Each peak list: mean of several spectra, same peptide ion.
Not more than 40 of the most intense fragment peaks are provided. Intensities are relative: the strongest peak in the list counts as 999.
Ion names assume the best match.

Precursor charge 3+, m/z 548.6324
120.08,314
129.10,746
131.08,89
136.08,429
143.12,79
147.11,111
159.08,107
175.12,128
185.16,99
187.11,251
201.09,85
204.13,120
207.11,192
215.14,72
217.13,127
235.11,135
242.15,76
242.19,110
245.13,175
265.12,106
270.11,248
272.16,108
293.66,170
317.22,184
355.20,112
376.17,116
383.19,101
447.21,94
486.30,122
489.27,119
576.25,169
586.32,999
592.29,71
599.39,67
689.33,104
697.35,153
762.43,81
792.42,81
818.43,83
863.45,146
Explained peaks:
m/z 120.08: immonium F
m/z 129.10: y1-H2O
m/z 147.11: y1
m/z 187.11: y2-NH3
m/z 201.09: internal AE
m/z 204.13: y2
m/z 217.13: internal PF-CO
m/z 242.15: internal LQ
m/z 242.19: b2
m/z 245.13: internal PF
m/z 270.11: internal PGD
m/z 293.66: y6++
m/z 317.22: y3
m/z 376.17: internal PFM
m/z 383.19: internal PGDL
m/z 447.21: internal PFMA
m/z 486.30: b4
m/z 489.27: y5
m/z 576.25: internal PFMAE
m/z 586.32: y6
m/z 689.33: internal PFMAEL
m/z 697.35: y7-NH3
Leading candidate: LKPFMAELQPGDLGK (very high)
Modifications: none; Source protein: Ketol-acid reductoisomerase (NADP(+)) (ilvC, P05793); Residues the ladder does not order: L1-K2, P3-F4, M5-Q9, G11-D12

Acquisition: The sample was taken from Escherichia coli. Acquired with HCD fragmentation.